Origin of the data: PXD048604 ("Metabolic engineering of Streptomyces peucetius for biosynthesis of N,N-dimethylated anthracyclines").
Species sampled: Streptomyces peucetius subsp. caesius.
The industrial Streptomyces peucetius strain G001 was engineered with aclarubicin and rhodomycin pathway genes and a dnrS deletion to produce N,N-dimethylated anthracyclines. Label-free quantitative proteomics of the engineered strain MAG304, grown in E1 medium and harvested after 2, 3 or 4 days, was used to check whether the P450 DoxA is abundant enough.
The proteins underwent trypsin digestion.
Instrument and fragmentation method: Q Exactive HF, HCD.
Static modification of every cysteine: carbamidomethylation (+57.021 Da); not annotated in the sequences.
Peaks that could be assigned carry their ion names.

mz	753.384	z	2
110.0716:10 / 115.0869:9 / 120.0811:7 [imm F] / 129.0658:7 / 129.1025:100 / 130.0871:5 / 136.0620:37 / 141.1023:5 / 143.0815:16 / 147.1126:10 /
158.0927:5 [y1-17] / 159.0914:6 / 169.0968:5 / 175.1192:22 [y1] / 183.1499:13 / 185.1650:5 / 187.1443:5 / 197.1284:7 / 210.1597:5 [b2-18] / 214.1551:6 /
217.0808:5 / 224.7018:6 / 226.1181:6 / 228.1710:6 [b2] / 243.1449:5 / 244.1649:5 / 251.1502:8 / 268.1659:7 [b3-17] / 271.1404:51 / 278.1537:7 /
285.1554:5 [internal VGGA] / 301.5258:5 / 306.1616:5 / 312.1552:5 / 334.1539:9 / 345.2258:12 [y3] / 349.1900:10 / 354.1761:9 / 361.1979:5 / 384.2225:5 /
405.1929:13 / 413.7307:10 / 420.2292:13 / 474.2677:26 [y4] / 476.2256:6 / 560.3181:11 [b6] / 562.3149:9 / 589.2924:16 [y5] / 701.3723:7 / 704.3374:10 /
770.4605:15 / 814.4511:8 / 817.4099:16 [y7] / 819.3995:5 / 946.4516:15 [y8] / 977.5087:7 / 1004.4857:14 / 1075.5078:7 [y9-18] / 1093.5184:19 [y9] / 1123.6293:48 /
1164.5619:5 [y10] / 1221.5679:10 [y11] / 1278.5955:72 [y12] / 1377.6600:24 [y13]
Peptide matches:
  KVGGAFEIDDEGIR, probability 0.99
Mods: none
Chemical formula: C65H104N18O23
Cleavages seen: 11 of 13
From protein: UDP-N-acetylglucosamine 1-carboxyvinyltransferase (murA, A0ABY6I958)
Protein positions: 277-290
Further peaks fit a co-eluting peptide: AAQLPGAQPIHLYK (2+, m/z 753.93): 143.0815 b2, 147.1126 y1, 271.1404 b3, 384.2225 b4, 770.4605 y6, 1123.6293 y10